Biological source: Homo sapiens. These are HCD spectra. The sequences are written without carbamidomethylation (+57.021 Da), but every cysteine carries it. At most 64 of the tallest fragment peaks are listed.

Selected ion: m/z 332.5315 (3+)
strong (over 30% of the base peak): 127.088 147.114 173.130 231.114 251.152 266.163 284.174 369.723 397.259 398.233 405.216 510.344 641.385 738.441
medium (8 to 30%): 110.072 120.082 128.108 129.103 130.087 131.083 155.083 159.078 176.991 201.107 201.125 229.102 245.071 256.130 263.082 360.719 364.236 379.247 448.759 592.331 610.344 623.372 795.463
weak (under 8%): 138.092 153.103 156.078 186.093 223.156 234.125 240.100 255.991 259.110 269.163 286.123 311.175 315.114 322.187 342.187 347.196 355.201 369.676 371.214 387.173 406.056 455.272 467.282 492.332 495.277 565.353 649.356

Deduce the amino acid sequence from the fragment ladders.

In neutral form, the 3+ precursor at m/z 332.5315 has a mass of 994.573 Da.

In the y series, reading runs from the C-terminus and begins at water plus a proton (19.018):
y1 147.114: +128.096 = K
y2 284.174: +137.060 = H
y3 397.259: +113.085 = L/I
y4 510.344: +113.085 = L/I
y5 641.385: +131.041 = M
y6 738.441: +97.056 = P
y7 795.463: +57.022 = G
From the final y ion to the full peptide (MH+): 200.12 = perhaps L/I + S, or T + V (order unknown)

The b ladder begins at 1.007 (a proton) and is read from the N-terminus:
b2 201.125: +200.118 = perhaps L/I + S, or T + V (order unknown)
b4 355.201: +154.076 = perhaps G + P (order unknown)

What the steps support is [200.118 Da]GPMLLHK; they leave the rest open. L = Leu or Ile.

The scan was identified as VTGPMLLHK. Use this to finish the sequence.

- VT: calculated 200.116, observed 200.118
Its calculated mass is 994.563 Da, and the precursor gives 994.573.

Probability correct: 99%
Matched peaks: 110.072 imm H; 127.088 int(GP-CO); 129.103 y_1-H2O; 130.087 y_1-NH3; 131.083 int(TG-CO); 147.114 y_1; 155.083 int(GP); 159.078 int(TG); 173.130 a_2; 201.107 int(PM-CO); 201.125 b_2; 223.156 int(LH-CO); 229.102 int(PM); 251.152 int(LH); 256.130 int(TGP); 266.163 y_2-H2O; 284.174 y_2; 286.123 int(GPM); 342.187 int(PML); 355.201 b_4; 364.236 int(LLH); 369.723 y_6(2+); 379.247 y_3-H2O; 387.173 int(TGPM); 397.259 y_3; 398.233 y_7(2+); 448.759 y_8(2+); 455.272 int(PMLL); 492.332 y_4-H2O; 495.277 int(MLLH); 510.344 y_4; 592.331 int(PMLLH); 641.385 y_5; 738.441 y_6; 795.463 y_7